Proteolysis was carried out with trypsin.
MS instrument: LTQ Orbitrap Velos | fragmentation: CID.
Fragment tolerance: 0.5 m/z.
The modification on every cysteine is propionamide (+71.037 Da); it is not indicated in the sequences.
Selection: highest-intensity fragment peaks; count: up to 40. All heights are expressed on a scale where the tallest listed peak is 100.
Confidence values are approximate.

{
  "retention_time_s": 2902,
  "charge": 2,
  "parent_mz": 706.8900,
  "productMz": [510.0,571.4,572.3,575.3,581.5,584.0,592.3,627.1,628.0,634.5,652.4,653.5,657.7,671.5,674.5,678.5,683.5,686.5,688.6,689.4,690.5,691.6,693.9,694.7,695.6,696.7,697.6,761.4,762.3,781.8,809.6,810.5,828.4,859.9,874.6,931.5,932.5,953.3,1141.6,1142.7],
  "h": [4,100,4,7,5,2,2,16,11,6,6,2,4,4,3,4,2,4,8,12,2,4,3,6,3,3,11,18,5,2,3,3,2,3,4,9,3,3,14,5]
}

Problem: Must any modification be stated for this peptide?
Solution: No reportable modification.

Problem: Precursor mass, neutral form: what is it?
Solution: The neutral mass is 1411.765 Da, from (m/z − 1.00728) × 2.

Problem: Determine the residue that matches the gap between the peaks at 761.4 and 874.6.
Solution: The match is leucine or isoleucine (L/I): gap 113.2, residue mass 113.1.

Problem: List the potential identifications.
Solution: GTIPIGIGEDSVVR, probability 0.99

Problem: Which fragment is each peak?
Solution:
- y11^2, 571.4
- y5, 575.3
- b7, 652.4
- b7 13C, 653.5
- y13^2, 678.5
- y7, 761.4
- y7 13C, 762.3
- y8, 874.6
- y9, 931.5
- y9 13C, 932.5
- y11, 1141.6
- y11 13C, 1142.7

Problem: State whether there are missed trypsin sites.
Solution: No missed cleavages.